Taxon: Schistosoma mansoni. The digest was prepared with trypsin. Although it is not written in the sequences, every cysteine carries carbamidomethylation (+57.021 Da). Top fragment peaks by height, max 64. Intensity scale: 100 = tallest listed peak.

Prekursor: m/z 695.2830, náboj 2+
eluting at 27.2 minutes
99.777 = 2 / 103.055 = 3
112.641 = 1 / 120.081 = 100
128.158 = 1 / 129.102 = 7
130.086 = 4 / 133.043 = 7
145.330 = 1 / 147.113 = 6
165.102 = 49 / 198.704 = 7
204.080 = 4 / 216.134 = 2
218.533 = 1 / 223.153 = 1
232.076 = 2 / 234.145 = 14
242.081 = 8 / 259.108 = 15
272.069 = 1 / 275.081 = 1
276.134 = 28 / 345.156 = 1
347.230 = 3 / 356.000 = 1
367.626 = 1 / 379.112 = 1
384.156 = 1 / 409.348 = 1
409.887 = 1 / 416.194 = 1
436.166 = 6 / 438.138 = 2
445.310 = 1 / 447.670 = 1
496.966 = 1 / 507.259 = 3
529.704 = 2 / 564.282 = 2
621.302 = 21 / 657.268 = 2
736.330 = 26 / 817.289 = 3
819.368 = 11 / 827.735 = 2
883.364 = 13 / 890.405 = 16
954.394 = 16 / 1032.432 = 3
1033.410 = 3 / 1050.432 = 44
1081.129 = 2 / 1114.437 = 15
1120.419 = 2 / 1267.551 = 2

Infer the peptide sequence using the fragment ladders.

Precursor m/z 695.2830 at 2+ works out to 1388.551 Da neutral mass.

For the y series, read from the C-terminus and start from water plus a proton (19.018):
y1 147.113: +128.095 = K
y2 234.145: +87.032 = S
y3 347.230: +113.085 = L/I
y4 507.259: +160.029 = C(+57.02)
y5 564.282: +57.023 = G
y6 621.302: +57.020 = G
y7 736.330: +115.028 = D
y8 883.364: +147.034 = M(+15.99)
y9 954.394: +71.030 = A
y10 1114.437: +160.043 = C(+57.02)
From the last y ion up to MH+: 275.12 = a gap that may be F + Q, or K + M(+15.99) (this step gives no order)

The b ions, taken from the N-terminus, build up from a proton (1.007):
b2 276.134: +275.127 = a gap that may be F + Q, or K + M(+15.99) (this step gives no order)
b3 436.166: +160.032 = C(+57.02)

That gives [275.127 Da]CAM(ox)DGGCLSK; these steps do not settle the rest. L is written for L/I.

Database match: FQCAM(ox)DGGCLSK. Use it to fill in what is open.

- FQ: calculated 275.127, observed 275.127
Calculated mass 1388.552 Da; observed 1388.551 Da.

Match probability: 99%
Assigned peaks: 120.08 imm. F, 1050.43 y10-CH4SO, 276.13 b2, 736.33 y7, 621.30 y6, 954.39 y9, 890.41 y9-CH4SO, 1114.44 y10, 259.11 b2-NH3, 234.15 y2, 883.36 y8, 819.37 y8-CH4SO, 129.10 y1-H2O, 133.04 imm. C(cam), 147.11 y1, 436.17 b3, 130.09 y1-NH3, 204.08 internal CA-CO, 507.26 y4, 347.23 y3, 564.28 y5, 232.08 internal CA, 216.13 y2-H2O, 275.08 internal GGC, 379.11 internal CAM(ox)